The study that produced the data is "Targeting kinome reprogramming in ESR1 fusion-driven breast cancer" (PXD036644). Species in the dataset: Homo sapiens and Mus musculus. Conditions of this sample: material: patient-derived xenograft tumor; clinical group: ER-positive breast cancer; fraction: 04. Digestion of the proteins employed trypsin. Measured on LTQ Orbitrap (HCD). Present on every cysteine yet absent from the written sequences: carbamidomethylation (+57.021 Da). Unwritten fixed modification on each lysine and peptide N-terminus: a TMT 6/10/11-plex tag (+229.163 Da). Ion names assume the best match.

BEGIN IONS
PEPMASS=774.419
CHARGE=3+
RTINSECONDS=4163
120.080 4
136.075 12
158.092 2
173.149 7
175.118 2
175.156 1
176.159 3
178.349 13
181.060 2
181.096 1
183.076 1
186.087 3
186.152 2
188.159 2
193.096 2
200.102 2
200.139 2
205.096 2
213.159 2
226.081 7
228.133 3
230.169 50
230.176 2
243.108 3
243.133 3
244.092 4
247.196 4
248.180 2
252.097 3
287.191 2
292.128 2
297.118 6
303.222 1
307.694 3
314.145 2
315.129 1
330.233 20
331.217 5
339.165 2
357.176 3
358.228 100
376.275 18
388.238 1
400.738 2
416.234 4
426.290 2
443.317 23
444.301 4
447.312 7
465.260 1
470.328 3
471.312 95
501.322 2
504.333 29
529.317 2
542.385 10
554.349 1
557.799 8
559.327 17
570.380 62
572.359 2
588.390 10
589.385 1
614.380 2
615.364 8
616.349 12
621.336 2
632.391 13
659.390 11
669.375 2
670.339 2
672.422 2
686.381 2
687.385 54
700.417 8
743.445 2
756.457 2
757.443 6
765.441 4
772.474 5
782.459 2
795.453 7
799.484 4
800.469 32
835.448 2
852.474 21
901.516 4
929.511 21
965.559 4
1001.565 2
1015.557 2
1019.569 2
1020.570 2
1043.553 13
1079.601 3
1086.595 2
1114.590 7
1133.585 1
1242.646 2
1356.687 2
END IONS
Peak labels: 376.28: y1+, 447.31: y2+, 504.33: y3+, 632.39: y4+, 795.45: y5+, 852.47: y6+, 965.56: y7+, 1079.60: y8+, 331.22: b1+, 444.30: b2+, 559.33: b3+, 616.35: b4+, 687.39: b5+, 800.47: b6+, 929.51: b7+, 1043.55: b8+, 1114.59: b9+, 1242.65: b10+, 1356.69: b11+, 614.38: y4-H2O+, 615.36: y4-NH3+, 835.45: y6-NH3+, 426.29: b2-H2O+, 669.38: b5-H2O+, 782.46: b6-H2O+, 303.22: a1+, 659.39: a5+, 772.47: a6+, 901.52: a7+, 1015.56: a8+, 1086.60: a9+, 244.09: int. DGA, 297.12: int. ENA-H2O, 314.15: int. NAQ, 315.13: int. ENA, 339.17: int. LEN-H2O, 357.18: int. LEN, 136.08: immonium Y, 230.17: cleaved tag
Ranking:
1) TLDGALENAQNLGYQGAK | very strong
Molecular formula: C95[13C]8H167N25[15N]2O33 | Share of listed intensity explained: 45% | Cleavages seen: 17 of 17 | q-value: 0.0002 | Protein: Protein-glucosylgalactosylhydroxylysine glucosidase (PGGHG, Q32M88) | Neutral mass: 2320.235 Da